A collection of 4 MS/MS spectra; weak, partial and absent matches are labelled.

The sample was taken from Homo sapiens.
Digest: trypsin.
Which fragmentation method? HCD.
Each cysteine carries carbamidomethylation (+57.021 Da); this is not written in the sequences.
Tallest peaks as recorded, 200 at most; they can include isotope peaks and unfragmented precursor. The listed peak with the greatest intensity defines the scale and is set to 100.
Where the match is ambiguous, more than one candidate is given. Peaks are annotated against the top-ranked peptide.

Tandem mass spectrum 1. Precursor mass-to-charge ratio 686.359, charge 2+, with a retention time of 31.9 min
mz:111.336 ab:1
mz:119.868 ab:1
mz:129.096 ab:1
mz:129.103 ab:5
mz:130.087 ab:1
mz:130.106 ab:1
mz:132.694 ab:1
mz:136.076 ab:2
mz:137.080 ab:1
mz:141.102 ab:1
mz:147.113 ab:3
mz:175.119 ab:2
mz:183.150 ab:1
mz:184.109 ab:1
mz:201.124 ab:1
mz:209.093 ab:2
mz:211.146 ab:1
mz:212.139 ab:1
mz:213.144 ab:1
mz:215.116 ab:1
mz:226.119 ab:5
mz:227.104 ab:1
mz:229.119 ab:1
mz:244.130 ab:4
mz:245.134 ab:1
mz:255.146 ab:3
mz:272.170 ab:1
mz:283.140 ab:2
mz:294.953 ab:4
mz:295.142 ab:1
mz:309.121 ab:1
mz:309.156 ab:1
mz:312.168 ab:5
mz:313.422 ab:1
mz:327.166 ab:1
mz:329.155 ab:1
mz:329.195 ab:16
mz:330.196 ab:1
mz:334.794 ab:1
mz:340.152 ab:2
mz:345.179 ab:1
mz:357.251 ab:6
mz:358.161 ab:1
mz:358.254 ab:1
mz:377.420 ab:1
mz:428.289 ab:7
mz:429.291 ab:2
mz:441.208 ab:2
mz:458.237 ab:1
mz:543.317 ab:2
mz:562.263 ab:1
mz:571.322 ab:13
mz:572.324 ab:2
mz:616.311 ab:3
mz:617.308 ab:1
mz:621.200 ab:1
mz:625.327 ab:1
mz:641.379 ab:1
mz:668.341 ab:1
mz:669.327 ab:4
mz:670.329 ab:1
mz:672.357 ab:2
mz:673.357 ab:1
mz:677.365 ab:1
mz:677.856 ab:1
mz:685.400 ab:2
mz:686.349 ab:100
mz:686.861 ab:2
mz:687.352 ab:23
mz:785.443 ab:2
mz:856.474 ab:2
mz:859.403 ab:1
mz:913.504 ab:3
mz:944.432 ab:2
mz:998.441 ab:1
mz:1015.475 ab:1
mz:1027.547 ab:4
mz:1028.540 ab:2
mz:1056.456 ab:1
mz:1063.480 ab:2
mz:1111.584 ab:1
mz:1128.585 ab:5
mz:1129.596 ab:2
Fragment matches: y1 +K (147.113), y3 +PL (357.251), y4 +A (428.289), y5 +D (543.317), y6 +E (672.357), y7 +L (785.443), y8 +A (856.474), y9 +G (913.504), y10 +N (1027.547), y11 +T (1128.585), b2 +DK (244.130), b3 +T (345.179), b9 (944.432), b10 +A (1015.475), y1-H2O (129.103), y1-NH3 (130.087), b2-H2O (226.119), b2-NH3 (227.104), b3-H2O (327.166), b4-H2O (441.208), b10-NH3 (998.441), p-H2O++ (677.365), p-NH3++ (677.856), int(LED-H2O) (340.152), int(LED) (358.161), y1-H2O M+1 (130.106), b2 M+1 (245.134), y3 M+1 (358.254), y4 M+1 (429.291), y6 M+1 (673.357), y11 M+1 (1129.596)
Interpretation: DKTNGALEDAPLK
ID confidence: near certain, 99%
Cleavages seen: 10 of 12 | Source protein: Filensin (BFSP1, Q12934) | Observed mass: 1370.703 Da

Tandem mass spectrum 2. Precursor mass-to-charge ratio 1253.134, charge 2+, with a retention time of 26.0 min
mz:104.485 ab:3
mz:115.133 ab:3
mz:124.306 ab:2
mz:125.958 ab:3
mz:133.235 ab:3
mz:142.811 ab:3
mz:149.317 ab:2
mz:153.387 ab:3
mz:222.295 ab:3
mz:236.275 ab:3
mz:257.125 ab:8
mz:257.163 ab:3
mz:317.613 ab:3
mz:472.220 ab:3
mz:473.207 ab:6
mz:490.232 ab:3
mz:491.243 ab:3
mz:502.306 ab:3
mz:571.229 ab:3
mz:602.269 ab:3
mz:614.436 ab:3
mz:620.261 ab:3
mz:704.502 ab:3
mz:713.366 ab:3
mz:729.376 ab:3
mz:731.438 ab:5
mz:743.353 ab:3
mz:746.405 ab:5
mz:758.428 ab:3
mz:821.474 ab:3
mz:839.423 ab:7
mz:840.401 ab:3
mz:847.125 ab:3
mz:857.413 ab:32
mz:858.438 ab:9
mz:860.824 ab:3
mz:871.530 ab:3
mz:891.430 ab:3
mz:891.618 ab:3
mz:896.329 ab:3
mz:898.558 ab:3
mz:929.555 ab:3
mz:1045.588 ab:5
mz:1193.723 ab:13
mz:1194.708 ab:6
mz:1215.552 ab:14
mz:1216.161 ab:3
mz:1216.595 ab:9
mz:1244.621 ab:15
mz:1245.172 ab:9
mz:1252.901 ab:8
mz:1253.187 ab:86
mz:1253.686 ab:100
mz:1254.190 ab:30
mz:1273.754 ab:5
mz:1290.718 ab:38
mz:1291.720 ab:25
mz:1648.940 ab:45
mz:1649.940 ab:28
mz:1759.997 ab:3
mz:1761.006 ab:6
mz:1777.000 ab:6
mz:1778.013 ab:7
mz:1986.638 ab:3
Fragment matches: y4 (502.306), y6 +QQ (758.428), y11 (1290.718), b4 (473.207), b7 +QKQ (857.413), b10 +PCT (1215.552), b7-H2O (839.423), b7-NH3 (840.401), p-NH3++ (1244.621), int(SQQQ) (472.220), y11 M+1 (1291.720)
Interpretation: [Acetyl]-SSQQQKQPCTPPPQLQQQQVK
ID confidence: very likely, 90%
Cleavages seen: 5 of 20 | Source protein: Cornifin-B (SPRR1B, P22528) | Observed mass: 2504.253 Da

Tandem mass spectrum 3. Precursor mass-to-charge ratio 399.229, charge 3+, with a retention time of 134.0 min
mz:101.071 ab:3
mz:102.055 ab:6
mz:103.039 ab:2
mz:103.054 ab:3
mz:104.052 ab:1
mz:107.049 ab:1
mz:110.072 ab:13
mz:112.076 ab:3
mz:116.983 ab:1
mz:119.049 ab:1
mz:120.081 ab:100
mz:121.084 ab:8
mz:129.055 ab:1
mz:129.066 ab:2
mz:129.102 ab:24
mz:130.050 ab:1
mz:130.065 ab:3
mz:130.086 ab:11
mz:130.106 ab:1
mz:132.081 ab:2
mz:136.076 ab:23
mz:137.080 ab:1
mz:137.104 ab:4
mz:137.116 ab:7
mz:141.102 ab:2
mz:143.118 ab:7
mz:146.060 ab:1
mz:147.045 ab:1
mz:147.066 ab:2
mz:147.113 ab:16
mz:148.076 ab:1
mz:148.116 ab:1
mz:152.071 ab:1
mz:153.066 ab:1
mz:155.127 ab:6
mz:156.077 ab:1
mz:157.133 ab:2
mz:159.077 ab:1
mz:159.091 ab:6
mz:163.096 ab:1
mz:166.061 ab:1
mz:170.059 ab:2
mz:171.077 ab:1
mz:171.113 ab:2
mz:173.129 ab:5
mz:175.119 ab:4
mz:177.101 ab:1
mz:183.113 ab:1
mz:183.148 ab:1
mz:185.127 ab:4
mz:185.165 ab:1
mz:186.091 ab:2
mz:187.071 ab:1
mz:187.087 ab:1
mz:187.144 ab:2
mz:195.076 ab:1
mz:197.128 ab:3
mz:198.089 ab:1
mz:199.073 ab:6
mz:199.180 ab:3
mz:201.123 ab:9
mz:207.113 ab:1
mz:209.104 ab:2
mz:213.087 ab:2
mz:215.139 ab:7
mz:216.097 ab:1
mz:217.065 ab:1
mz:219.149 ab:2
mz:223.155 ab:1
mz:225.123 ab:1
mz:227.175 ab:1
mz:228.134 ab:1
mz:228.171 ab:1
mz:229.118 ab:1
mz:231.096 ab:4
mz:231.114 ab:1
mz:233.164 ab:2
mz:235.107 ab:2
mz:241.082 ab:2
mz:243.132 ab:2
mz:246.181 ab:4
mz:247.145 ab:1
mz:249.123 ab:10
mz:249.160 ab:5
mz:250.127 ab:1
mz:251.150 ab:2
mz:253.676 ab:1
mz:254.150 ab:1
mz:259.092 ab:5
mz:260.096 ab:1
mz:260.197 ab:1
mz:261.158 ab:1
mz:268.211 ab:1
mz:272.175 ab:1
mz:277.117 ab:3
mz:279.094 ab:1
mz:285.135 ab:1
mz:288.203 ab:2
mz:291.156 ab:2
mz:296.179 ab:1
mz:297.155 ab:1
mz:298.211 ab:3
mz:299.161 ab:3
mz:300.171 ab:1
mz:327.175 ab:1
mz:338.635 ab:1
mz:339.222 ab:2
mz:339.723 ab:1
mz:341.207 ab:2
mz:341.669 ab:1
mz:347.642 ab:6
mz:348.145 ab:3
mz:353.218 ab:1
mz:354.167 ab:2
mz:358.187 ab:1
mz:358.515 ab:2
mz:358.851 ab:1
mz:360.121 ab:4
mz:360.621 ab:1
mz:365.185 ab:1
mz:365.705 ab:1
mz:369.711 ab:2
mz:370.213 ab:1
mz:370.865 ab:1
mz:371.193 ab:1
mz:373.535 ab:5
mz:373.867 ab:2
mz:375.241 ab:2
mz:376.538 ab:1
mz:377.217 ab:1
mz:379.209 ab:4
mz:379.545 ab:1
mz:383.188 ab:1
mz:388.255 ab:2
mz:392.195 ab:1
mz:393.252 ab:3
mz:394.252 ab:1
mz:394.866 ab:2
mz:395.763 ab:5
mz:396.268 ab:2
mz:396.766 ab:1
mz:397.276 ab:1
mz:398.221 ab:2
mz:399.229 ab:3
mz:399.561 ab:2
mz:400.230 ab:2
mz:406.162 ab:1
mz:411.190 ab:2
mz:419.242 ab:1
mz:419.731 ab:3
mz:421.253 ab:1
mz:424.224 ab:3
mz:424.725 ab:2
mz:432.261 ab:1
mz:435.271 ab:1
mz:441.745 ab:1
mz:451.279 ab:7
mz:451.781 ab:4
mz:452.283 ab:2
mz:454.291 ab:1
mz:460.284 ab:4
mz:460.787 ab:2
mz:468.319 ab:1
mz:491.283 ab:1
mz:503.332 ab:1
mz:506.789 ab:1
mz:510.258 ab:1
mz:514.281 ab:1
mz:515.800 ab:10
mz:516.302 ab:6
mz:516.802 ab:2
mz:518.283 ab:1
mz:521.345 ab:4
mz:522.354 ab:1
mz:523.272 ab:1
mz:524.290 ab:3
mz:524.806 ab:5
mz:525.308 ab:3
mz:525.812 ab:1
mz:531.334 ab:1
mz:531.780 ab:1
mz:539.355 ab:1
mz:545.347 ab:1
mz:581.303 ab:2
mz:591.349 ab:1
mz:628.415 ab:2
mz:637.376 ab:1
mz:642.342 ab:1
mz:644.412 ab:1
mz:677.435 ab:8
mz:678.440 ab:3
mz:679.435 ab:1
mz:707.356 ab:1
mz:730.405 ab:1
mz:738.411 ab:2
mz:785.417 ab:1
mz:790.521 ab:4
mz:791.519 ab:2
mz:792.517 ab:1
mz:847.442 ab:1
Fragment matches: y1 +K (147.113), y2 +V (246.181), y3 +F (393.252), y3++ (197.128), y4 +K (521.345), y6 +GV (677.435), y6++ (339.222), y7 +L (790.521), y7++ (395.763), y8++ +E (460.284), y9++ +E (524.806), b2 +FE (277.117), b3 +E (406.162), y1-H2O (129.102), y1-NH3 (130.086), y2-H2O (228.171), y3-H2O (375.241), y4-H2O (503.332), y8-H2O++ (451.279), y9-H2O++ (515.800), b7-H2O (785.417), a2 (249.123), p+++ (399.229), int(LG-CO) (143.118), int(LG) (171.113), int(EL-CO) (215.139), int(FV-CO) (219.149), int(EL-H2O) (225.123), int(EE-CO) (231.096), int(EE-H2O) (241.082), int(EL) (243.132), int(FV) (247.145), int(EE) (259.092), int(GVKF) (432.261), imm E (102.055), imm F (120.081), imm F M+1 (121.084), y1 M+1 (148.116), a2 M+1 (250.127), int(EE) M+1 (260.096), y6++ M+1 (339.723), y3 M+1 (394.252), y7++ M+1 (396.268), y7++ M+2 (396.766), p+++ M+1 (399.561), y8-H2O++ M+1 (451.781), y8-H2O++ M+2 (452.283), y8++ M+1 (460.787), y9-H2O++ M+1 (516.302), y9-H2O++ M+2 (516.802), y9++ M+1 (525.308), y9++ M+2 (525.812), y6 M+1 (678.440), y7 M+1 (791.519), y7 M+2 (792.517)
Interpretation: FEELGVKFVK
ID confidence: near certain, 99%
Cleavages seen: 8 of 9 | Source protein: Lactoylglutathione lyase (GLO1, Q04760) | Observed mass: 1194.665 Da

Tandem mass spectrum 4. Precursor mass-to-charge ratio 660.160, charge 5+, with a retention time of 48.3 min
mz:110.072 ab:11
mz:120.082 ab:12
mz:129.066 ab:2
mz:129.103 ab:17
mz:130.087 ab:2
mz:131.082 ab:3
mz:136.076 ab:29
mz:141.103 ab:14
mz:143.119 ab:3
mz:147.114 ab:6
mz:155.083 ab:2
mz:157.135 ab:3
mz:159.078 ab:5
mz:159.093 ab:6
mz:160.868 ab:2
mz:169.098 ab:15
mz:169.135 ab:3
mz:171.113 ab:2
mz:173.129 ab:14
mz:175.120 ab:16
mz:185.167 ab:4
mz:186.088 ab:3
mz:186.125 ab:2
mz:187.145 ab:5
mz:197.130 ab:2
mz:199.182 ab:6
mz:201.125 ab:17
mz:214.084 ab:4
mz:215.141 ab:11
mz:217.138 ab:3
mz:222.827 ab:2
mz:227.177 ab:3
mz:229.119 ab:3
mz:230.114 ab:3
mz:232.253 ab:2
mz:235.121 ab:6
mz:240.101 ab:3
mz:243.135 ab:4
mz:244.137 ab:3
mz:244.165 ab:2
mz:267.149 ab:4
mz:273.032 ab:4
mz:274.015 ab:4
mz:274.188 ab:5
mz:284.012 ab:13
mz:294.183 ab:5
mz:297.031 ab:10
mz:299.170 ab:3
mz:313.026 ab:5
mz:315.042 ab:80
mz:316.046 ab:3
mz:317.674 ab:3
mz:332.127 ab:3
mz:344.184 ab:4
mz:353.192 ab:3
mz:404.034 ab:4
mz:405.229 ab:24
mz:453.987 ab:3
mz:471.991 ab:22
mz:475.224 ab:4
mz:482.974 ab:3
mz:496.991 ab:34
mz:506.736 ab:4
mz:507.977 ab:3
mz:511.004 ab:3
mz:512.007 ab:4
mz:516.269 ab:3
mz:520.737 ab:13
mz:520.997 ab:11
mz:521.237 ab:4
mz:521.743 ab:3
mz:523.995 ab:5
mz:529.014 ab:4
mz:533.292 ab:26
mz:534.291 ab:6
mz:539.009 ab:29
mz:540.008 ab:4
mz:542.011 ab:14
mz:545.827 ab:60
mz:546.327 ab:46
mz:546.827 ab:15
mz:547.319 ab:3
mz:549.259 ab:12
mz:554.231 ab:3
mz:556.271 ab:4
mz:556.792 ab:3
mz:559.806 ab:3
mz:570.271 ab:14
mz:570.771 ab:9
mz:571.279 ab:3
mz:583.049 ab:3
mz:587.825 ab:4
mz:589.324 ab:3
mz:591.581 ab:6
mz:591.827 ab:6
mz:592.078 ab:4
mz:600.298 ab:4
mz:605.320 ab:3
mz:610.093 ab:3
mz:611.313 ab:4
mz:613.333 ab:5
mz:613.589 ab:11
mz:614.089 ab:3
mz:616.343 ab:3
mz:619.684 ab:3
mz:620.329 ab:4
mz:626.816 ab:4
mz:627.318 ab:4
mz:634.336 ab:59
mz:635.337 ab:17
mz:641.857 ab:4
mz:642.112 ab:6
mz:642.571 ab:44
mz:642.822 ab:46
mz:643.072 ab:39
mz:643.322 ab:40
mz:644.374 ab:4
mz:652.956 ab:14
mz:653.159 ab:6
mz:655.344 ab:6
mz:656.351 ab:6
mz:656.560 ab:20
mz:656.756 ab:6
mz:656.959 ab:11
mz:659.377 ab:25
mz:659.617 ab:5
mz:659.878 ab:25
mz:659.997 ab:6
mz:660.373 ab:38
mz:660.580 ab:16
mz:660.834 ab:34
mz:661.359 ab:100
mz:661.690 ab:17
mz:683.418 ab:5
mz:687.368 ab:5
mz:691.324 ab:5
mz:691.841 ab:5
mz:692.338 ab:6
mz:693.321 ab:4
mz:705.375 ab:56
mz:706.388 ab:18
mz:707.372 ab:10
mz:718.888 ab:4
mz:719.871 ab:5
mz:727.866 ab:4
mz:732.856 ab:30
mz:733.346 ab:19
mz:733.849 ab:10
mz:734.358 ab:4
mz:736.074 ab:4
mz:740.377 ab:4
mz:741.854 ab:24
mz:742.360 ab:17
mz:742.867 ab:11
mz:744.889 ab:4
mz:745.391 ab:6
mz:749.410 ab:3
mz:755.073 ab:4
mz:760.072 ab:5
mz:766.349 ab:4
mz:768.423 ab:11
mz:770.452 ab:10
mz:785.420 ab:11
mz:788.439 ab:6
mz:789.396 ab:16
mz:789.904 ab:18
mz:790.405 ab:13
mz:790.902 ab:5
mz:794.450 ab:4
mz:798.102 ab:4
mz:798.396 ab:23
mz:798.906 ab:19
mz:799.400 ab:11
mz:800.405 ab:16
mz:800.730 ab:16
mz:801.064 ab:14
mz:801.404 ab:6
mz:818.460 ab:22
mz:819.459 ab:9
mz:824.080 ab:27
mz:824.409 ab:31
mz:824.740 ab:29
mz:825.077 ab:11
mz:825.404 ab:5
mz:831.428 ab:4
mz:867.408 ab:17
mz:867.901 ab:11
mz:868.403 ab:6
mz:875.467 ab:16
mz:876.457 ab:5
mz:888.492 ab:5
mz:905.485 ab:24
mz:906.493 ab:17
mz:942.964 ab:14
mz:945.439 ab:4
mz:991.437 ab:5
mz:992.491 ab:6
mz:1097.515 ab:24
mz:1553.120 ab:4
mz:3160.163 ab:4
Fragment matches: y1 +R (175.120), y2 +V (274.188), y3 +M (405.229), y4 +Q (533.292), y4++ (267.149), y5 +T (634.336), y5++ (317.674), y6 +A (705.375), y6++ (353.192), y7 +L (818.460), y8 +S (905.485), y14++ (794.450), b2 +GT (159.078), b9++ (520.737), b10++ +V (570.271), b11++ +I (626.816), b12++ +E (691.324), b13++ +T (741.854), b14++ +L (798.396), b20+++ (760.072), y4-NH3 (516.269), y6-H2O (687.368), y6-H2O++ (344.184), b13-H2O++ (732.856), b13-NH3++ (733.346), b14-H2O++ (789.396), a2 (131.082), p-NH3^5 (656.560), imm H (110.072), b9++ M+1 (521.237), b9++ M+2 (521.743), y4 M+1 (534.291), b10++ M+1 (570.771), b11++ M+1 (627.318), y5 M+1 (635.337), p-NH3^5 M+1 (656.756), p-NH3^5 M+2 (656.959), b13-NH3++ M+1 (733.849), b13++ M+1 (742.360), b13++ M+2 (742.867), b14-H2O++ M+1 (789.904), b14-H2O++ M+2 (790.405), b14-H2O++ M+3 (790.902), y7 M+1 (819.459), y8 M+1 (906.493)
Interpretation: GTNDMKQQHVIETLIGKKQQISLATQMVR selected as M+1
ID confidence: likely, 80%
Observed mass: 3295.764 Da (M+1 peak)